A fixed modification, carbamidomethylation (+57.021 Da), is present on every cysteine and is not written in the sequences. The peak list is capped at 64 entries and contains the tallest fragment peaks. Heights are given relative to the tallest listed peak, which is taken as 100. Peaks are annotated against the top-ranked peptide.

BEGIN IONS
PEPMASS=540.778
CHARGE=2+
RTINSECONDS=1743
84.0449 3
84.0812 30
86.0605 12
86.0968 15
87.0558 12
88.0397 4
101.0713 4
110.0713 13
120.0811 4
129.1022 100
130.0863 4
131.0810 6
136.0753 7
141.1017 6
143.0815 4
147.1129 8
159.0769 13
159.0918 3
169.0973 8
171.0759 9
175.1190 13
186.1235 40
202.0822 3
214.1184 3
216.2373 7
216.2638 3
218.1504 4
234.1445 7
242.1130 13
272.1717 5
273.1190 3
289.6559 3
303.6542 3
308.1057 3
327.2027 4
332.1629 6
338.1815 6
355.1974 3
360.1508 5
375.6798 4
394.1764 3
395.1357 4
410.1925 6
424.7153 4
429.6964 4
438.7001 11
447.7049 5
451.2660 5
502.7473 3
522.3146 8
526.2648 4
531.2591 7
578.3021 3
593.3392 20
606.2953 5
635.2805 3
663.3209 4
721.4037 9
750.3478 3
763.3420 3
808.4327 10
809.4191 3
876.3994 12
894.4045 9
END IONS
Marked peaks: 175.12 = y1 +R, 338.18 = y2 +Y, 451.27 = y3 +L, 593.34 = y5 +AA, 721.40 = y6 +Q, 808.43 = y7 +S, 159.08 = b2 +TG, 273.12 = b3 +N, 360.15 = b4 +S, 131.08 = a2, 84.04 = imm Q-NH3, 86.10 = imm L/I, 87.06 = imm N, 101.07 = imm Q, 136.08 = imm Y
Peptide call: TGNSQAALYR
Match probability: 99%
Modifications: none | Elemental formula: C45H73N15O16 | Calculated mass: 1079.5360 Da | Matched intensity: 24% | Residues the ladder does not order: T1-G2

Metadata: The digest was prepared with trypsin. Tandem mass spectra were obtained on Q Exactive HF-X by means of HCD fragmentation.